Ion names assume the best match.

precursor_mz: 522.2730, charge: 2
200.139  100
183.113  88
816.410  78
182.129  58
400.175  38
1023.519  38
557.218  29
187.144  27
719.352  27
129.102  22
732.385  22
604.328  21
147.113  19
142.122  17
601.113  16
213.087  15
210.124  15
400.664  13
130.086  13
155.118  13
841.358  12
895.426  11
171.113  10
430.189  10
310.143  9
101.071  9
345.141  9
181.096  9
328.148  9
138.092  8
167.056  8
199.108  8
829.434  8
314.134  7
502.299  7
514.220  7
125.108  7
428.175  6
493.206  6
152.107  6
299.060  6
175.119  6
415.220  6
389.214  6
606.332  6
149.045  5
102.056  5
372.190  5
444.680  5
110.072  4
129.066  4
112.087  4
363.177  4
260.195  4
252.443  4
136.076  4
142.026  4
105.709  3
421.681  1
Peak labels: 200.139 a2; 816.410 y7; 557.218 int. PDTNE; 719.352 y6; 129.102 y1-H2O; 604.328 y5; 147.113 y1; 210.124 b2-H2O; 130.086 y1-NH3; 101.071 a1; 345.141 int. TNE; 314.134 int. PDT; 428.175 int. PDTN; 102.056 E immonium; 260.195 y2
Peptide candidates:
  QVPDTNEIK: 99%
Monoisotopic mass: 1042.5295 Da
Precursor mass error: +1.9 ppm
Explained intensity: 40%
Backbone bonds with an ion: 5 of 8
Observed mass: 1042.531 Da

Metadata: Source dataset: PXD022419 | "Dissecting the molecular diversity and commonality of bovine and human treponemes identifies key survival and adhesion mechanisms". Conditions of this sample: organism: Treponema pedis; material: cell pellet. The proteins had been digested by trypsin. These spectra were measured on Q Exactive.